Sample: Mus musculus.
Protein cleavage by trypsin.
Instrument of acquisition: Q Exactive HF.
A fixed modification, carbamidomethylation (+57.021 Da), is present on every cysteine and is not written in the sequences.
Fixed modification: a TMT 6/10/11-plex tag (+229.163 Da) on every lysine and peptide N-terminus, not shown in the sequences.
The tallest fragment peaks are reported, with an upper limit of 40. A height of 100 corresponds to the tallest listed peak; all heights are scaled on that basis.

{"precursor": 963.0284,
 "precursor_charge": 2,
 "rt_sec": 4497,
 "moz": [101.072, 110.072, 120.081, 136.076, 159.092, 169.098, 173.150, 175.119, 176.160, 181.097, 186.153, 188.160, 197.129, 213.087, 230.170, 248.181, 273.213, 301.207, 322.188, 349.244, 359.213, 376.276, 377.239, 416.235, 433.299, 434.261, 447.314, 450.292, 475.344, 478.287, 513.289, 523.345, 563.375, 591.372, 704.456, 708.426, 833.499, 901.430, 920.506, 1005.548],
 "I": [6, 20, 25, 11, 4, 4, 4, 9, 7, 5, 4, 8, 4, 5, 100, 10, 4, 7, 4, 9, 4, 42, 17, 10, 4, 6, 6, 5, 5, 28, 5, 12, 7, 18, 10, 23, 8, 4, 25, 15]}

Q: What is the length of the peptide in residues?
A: A total of 13 residues.

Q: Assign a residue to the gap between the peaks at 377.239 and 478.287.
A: The gap comes to 101.048. The residue that fits is threonine (T), residue mass 101.048.

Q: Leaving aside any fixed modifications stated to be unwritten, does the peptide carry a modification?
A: Modifications to report: none.

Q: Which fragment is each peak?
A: 376.276: y1, 523.345: y2, 708.426: y4, 920.506: y6, 377.239: b1, 478.287: b2, 591.372: b3, 704.456: b4, 833.499: b5, 1005.548: b7, 349.244: a1, 450.292: a2, 563.375: a3, 213.087: int(DP), 101.072: Imm-Q, 120.081: Imm-F, 230.170: intact tag

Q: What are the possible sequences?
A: FTILEGDPDGQFK, 99%

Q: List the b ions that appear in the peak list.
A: b1, b2, b3, b4, b5 and b7.

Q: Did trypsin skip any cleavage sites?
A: No, none.

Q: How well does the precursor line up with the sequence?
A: A theoretical m/z of 963.0247 puts the error at +3.9 ppm.